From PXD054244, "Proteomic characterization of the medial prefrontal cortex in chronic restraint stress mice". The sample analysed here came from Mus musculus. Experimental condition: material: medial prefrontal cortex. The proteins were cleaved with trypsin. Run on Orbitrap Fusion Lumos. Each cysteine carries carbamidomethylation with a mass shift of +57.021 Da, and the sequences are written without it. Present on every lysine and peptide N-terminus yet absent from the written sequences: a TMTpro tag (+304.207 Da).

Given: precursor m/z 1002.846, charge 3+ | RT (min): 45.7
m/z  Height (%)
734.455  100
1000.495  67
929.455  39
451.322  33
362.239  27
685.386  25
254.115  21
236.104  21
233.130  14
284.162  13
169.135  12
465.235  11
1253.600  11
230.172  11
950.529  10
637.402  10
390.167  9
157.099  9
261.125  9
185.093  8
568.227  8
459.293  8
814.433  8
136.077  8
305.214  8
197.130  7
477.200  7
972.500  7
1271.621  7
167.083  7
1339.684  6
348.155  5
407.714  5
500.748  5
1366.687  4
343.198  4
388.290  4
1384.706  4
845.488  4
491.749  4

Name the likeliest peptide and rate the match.
GPPEEDAPSSLPVSPYESEPWK (0.99)

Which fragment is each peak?
ion	m/z
y1	451.322
y2	637.402
y3	734.455
y5	950.529
y8	1339.684
b1	362.239
b2	459.293
b4	685.386
b5	814.433
b6	929.455
b7	1000.495
b10	1271.621
b11	1384.706
y4-H2O	845.488
b10-H2O	1253.600
b11-H2O	1366.687
a7	972.500
int(PS-CO)	157.099
int(PS-H2O)	167.083
int(PV-CO)	169.135
int(PS)	185.093
int(PV)	197.130
int(PY-CO)	233.130
int(PY)	261.125
int(PVS)	284.162
int(SPY)	348.155
int(PYE)	390.167
int(SPYE)	477.200
int(PPEED)	568.227
imm. Y	136.077
whole tag	305.214